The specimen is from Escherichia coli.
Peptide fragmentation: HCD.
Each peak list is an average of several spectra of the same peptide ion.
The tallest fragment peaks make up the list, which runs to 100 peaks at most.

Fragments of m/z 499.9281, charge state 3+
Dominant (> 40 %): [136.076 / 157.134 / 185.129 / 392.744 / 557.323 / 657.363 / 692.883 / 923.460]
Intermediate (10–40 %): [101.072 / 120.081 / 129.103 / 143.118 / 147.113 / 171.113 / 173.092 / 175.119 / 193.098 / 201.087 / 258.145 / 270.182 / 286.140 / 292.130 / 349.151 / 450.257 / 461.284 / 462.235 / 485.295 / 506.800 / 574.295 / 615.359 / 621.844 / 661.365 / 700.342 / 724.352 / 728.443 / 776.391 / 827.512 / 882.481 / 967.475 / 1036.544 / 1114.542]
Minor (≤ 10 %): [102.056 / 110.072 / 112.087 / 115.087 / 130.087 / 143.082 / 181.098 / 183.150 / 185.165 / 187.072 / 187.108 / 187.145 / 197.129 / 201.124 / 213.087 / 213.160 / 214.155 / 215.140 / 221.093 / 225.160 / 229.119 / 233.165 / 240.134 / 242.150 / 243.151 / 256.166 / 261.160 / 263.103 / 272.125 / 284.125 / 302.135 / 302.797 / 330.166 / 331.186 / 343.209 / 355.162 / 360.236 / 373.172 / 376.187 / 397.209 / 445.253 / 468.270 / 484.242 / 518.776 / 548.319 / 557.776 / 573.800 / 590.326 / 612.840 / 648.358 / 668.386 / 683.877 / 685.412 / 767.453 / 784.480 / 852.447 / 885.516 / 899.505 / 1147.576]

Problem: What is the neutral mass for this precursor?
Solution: Taking the proton mass 1.00728 off the m/z and then multiplying by 3 gives 1496.762 Da.

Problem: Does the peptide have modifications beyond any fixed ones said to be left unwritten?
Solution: No.

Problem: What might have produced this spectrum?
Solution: IGYQIFDAETGKR
ID confidence: 99%

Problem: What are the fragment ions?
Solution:
101.072	Imm-Q
102.056	Imm-E
112.087	Imm-R-NH3
120.081	Imm-F
136.076	Imm-Y
143.118	a_2
171.113	b_2
175.119	y_1
284.125	internal AET-H2O
302.135	internal AET
331.186	y_6²⁺
343.209	y_3-NH3
349.151	internal GYQ
360.236	y_3
376.187	internal IFD
461.284	y_4
462.235	b_4
518.776	y_9²⁺
573.800	y_10-H2O²⁺
574.295	y_10-NH3²⁺
590.326	y_5
661.365	y_6
776.391	y_7
923.460	y_8
1036.544	y_9
1147.576	y_10-NH3

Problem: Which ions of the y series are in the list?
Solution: y1, y3, y4, y5, y6, y7, y8 and y9.

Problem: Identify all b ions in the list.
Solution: b2 and b4.

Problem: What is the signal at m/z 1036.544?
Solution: The peak at m/z 1036.544 is assigned to y_9, which represents the last 9 residues (IFDAETGKR), charge 1+.